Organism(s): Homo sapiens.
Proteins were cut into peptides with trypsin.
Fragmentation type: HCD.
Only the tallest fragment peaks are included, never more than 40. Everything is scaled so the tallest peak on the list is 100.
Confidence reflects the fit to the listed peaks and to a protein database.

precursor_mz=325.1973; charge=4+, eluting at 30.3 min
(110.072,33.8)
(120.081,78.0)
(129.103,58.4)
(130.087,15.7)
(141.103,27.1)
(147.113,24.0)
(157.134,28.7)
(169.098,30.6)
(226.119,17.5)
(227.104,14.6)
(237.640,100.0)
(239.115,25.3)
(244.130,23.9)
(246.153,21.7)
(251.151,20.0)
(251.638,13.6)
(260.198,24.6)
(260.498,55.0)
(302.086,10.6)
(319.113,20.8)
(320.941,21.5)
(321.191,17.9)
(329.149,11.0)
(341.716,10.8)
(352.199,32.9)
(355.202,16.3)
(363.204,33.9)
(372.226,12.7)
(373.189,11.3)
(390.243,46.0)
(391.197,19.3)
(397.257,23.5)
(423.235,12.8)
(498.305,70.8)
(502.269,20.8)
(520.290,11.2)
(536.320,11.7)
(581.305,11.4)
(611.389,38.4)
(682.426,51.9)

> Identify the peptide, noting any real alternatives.
KDKFPAITHLK
Conf.: 99%

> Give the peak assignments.
F immonium 120.08 | y4+ 498.31 | y1-H2O+ 129.10 | y7+++ 260.50 | y6+ 682.43 | y7++ 390.24 | y5+ 611.39 | H immonium 110.07 | int(ITH) 352.20 | int(PA) 169.10 | int(PA-CO) 141.10 | int(TH) 239.12 | y2+ 260.20 | y1+ 147.11 | b2+ 244.13 | y3+ 397.26 | p-NH3++++ 320.94 | b4-NH3+ 502.27 | int(HL) 251.15 | int(DKF) 391.20 | p-NH3++++ M+1 321.19 | b2-H2O+ 226.12 | b3-NH3+ 355.20 | y1-NH3+ 130.09 | b2-NH3+ 227.10 | b4-NH3++ 251.64 | int(AITH) 423.24 | b3+ 372.23 | int(PAITH) 520.29 | y6++ 341.72

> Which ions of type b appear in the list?
b2 and b3.